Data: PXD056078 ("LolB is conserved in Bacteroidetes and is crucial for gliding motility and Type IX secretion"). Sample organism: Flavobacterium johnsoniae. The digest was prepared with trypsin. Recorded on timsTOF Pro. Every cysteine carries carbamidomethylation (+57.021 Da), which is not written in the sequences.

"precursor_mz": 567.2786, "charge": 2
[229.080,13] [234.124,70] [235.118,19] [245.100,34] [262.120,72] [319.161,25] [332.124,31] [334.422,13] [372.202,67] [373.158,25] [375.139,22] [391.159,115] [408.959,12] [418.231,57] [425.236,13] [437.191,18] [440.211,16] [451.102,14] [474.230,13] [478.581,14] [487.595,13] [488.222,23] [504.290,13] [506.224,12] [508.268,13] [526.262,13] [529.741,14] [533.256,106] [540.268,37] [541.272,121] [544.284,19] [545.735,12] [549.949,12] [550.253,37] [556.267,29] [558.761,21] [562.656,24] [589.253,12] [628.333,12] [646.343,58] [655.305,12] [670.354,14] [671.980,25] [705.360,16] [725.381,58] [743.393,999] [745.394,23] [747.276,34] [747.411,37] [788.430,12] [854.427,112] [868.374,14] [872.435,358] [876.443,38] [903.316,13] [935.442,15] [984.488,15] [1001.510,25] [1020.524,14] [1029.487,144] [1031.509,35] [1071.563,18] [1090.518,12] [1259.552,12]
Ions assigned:
| m/z | ion |
|---|---|
| 319.161 | y3 |
| 418.231 | y4 |
| 533.256 | y5 |
| 646.343 | y6 |
| 743.393 | y7 |
| 372.202 | y7 2+ |
| 872.435 | y8 |
| 262.120 | b2 |
| 391.159 | b3 |
| 488.222 | b4 |
| 628.333 | y6-H2O |
| 725.381 | y7-H2O |
| 854.427 | y8-H2O |
| 1001.510 | y9-H2O |
| 373.158 | b3-H2O |
| 234.124 | a2 |
| 558.761 | precursor-NH3 2+ |
| 540.268 | internal PIDVD |
Match: NFEPIDVDGK
How sure: 99%
Mods: none; Elemental formula: C50H76N12O18; Calculated monoisotopic mass: 1132.5401 Da; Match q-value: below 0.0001; From protein: Ribosomal protein L11 methyltransferase (prmA, A5FE47); Organism: Flavobacterium johnsoniae; Measured neutral mass: 1132.543 Da; Residues whose order the peaks leave open: N1-F2, D8-K10